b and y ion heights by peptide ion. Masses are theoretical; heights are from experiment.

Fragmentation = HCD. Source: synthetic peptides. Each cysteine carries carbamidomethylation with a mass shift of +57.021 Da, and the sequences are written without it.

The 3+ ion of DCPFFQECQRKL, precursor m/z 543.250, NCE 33
{132.102, 77} "y1"; {260.197, 49} "y2"; {276.065, 364} "b2"; {352.697, 17} "y5²⁺"; {373.118, 4} "b3";
{416.298, 55} "y3"; {417.219, 12} "y6²⁺"; {481.248, 76} "y7²⁺"; {544.357, 47} "y4"; {554.782, 352} "y8²⁺";
{628.316, 289} "y9²⁺"; {676.843, 1000} "y10²⁺"; {704.387, 110} "y5"; {833.430, 127} "y6"; {961.488, 115} "y7";
{1108.557, 161} "y8"; {1255.625, 25} "y9"

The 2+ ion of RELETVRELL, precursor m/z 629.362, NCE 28
{132.102, 125} "y1"; {245.186, 168} "y2"; {286.151, 213} "b2"; {364.701, 71} "b6²⁺"; {399.235, 137} "b3";
{442.751, 822} "b7²⁺"; {507.272, 958} "b8²⁺"; {528.278, 560} "b4"; {530.330, 62} "y4"; {563.814, 1000} "b9²⁺";
{728.394, 317} "b6"; {730.446, 528} "y6"; {859.488, 120} "y7"; {972.572, 463} "y8"; {1101.615, 536} "y9"

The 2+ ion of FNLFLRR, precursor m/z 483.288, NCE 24
{175.119, 1000} "y1"; {262.119, 977} "b2"; {296.190, 87} "y4²⁺"; {331.220, 77} "y2"; {352.732, 343} "y5²⁺";
{375.203, 311} "b3"; {409.753, 339} "y6²⁺"; {444.304, 196} "y3"; {522.271, 45} "b4"; {591.373, 292} "y4";
{704.457, 182} "y5"; {791.456, 627} "b6"; {818.500, 32} "y6"

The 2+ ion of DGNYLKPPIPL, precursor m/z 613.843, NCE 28
{132.102, 4} "y1"; {173.056, 17} "b2"; {229.155, 1000} "y2"; {287.099, 108} "b3"; {342.239, 4} "y3";
{394.701, 8} "b7²⁺"; {439.292, 2} "y4"; {443.227, 23} "b8²⁺"; {450.162, 88} "b4"; {536.344, 113} "y5";
{548.295, 4} "b10²⁺"; {563.246, 92} "b5"; {664.439, 86} "y6"; {691.341, 23} "b6"; {777.523, 89} "y7";
{788.394, 15} "b7"; {885.446, 4} "b8"; {940.587, 29} "y8"; {998.531, 240} "b9"

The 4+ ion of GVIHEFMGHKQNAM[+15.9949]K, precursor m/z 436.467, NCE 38
{147.113, 1000} "y1"; {157.097, 612} "b2"; {294.148, 218} "y2"; {354.172, 92} "y9³⁺"; {365.185, 134} "y3";
{368.195, 157} "y6²⁺"; {403.195, 77} "y10³⁺"; {407.240, 210} "b4"; {436.724, 186} "y7²⁺"; {465.235, 161} "y8²⁺";
{479.228, 108} "y4"; {491.896, 183} "y12³⁺"; {530.755, 116} "y9²⁺"; {536.283, 146} "b5"; {604.289, 57} "y10²⁺";
{607.287, 159} "y5"; {668.810, 69} "y11²⁺"; {683.351, 89} "b6"; {725.356, 87} "b13²⁺"; {735.382, 179} "y6";
{737.340, 92} "y12²⁺"

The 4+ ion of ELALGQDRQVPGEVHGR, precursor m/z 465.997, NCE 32
{175.119, 90} "y1"; {185.103, 79} "y3²⁺"; {232.140, 129} "y2"; {234.638, 81} "y4²⁺"; {243.134, 103} "b2";
{314.171, 16} "b3"; {327.670, 19} "y6²⁺"; {369.199, 283} "y3"; {376.196, 806} "y7²⁺"; {378.876, 18} "y10³⁺";
{417.218, 75} "y11³⁺"; {459.904, 31} "y12³⁺"; {468.268, 206} "y4"; {478.911, 308} "y13³⁺"; {516.606, 58} "y14³⁺";
{540.285, 31} "y15³⁺"; {567.810, 80} "y10²⁺"; {597.310, 123} "y5"; {625.323, 178} "y11²⁺"; {654.332, 381} "y6";
{689.353, 83} "y12²⁺"; {717.863, 667} "y13²⁺"; {751.385, 1000} "y7"; {774.406, 30} "y14²⁺"

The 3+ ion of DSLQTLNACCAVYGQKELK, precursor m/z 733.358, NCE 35
{147.113, 1000} "y1"; {203.066, 463} "b2"; {260.197, 546} "y2"; {316.150, 172} "b3"; {389.239, 201} "y3";
{433.243, 106} "y7²⁺"; {444.209, 87} "b4"; {517.334, 229} "y4"; {545.257, 58} "b5"; {598.311, 137} "y10²⁺";
{645.393, 74} "y5"; {678.326, 231} "y11²⁺"; {702.414, 572} "y6"; {713.844, 234} "y12²⁺"; {770.866, 292} "y13²⁺";
{772.384, 57} "b7"; {827.408, 179} "y14²⁺"; {865.478, 773} "y7"; {877.932, 271} "y15²⁺"; {941.961, 79} "y16²⁺";
{964.546, 305} "y8"; {1035.583, 292} "y9"; {1195.614, 218} "y10"; {1355.645, 132} "y11"